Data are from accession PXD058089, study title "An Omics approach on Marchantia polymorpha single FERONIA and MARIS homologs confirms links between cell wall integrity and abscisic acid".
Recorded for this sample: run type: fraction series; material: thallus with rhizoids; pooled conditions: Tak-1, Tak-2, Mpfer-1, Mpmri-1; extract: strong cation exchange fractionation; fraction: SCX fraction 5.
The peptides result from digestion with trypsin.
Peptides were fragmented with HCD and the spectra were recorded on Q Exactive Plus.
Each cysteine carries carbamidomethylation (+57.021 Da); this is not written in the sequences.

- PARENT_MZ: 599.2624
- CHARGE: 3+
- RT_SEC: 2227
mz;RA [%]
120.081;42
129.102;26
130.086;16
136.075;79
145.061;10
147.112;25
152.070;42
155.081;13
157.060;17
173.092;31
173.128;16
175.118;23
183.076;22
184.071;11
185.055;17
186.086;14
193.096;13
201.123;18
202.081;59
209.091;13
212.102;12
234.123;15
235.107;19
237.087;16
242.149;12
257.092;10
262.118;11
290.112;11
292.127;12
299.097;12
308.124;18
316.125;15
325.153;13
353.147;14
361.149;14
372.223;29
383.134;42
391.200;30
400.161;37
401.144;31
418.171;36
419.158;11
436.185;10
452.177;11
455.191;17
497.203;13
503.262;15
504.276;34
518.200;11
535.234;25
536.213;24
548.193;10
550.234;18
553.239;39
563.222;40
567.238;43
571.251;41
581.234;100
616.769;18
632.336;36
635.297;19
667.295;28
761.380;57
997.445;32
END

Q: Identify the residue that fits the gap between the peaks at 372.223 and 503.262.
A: For a gap of 131.039, the match is methionine (M), with residue mass 131.040.

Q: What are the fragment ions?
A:
mz,ion
147.112,y1 +K
372.223,y3 +PQ
503.262,y4 +M
567.238,y10^2
616.769,y11^2 +V
667.295,y12^2 +T
202.081,b2 +SN
316.125,b3 +N
129.102,y1-H2O
130.086,y1-NH3
535.234,y10-CH4SO^2
635.297,y12-CH4SO^2
184.071,b2-H2O
185.055,b2-NH3
299.097,b3-NH3
581.234,b11-NH3^2
120.081,imm(F)

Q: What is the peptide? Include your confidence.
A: SNNFTVSSM[Oxidation]HGDMPQK [strong]